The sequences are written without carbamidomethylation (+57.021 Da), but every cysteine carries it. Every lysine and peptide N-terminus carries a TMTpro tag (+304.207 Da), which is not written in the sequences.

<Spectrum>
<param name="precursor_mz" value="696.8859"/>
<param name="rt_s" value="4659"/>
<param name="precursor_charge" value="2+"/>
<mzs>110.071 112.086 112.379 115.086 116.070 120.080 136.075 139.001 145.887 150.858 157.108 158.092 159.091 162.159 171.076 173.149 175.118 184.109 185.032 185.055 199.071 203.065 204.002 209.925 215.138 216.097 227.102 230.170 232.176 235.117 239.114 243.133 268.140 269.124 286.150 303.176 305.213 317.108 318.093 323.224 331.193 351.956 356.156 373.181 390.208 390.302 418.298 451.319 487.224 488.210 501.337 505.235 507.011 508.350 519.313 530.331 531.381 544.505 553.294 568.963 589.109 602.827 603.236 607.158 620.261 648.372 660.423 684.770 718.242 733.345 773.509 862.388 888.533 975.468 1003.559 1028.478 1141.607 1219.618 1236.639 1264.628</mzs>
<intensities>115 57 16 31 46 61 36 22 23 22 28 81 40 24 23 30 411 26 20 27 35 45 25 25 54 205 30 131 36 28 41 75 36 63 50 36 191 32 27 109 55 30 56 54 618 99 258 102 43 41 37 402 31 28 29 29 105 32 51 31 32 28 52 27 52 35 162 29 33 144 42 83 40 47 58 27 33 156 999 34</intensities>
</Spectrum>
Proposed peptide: LIELDDSQR [firm, 99%]
Modifications: only the fixed ones
Monoisotopic mass: 1391.7581 Da
Error: -0.6 ppm
Explained intensity: 54%
Bond coverage: 8 of 8
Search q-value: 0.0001
Protein match: DENN domain-containing protein 4C (Dennd4c, A6H8H2)
Protein's organism: Mus musculus
Precursor neutral mass: 1391.757 Da
Residues the ladder does not order: none
What each peak is: immonium R-NH3 at 112.086, y1-H2O+ at 157.108, y1-NH3+ at 158.092, y1+ at 175.118, int DS-H2O at 185.055, int DS at 203.065, int IE-CO at 215.138, int SQ at 216.097, int IE at 243.133, y2-NH3+ at 286.150, y2+ at 303.176, tag ion at 305.213, int DDS at 318.093, y3-NH3+ at 373.181, y3+ at 390.208, a1+ at 390.302, b1+ at 418.298, y4-H2O+ at 487.224, y4-NH3+ at 488.210, y4+ at 505.235, b2+ at 531.381, y5-NH3+ at 603.236, y5+ at 620.261, b3+ at 660.423, y6+ at 733.345, b4+ at 773.509, y7+ at 862.388, b5+ at 888.533, y8+ at 975.468, b6+ at 1003.559

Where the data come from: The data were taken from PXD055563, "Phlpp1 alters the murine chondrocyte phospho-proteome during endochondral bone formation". Taxon: Mus musculus. Conditions of this sample: material: chondrocytes; extract: total protein (unenriched); fraction: 11. enzyme=trypsin. Instrument = Orbitrap Fusion Lumos.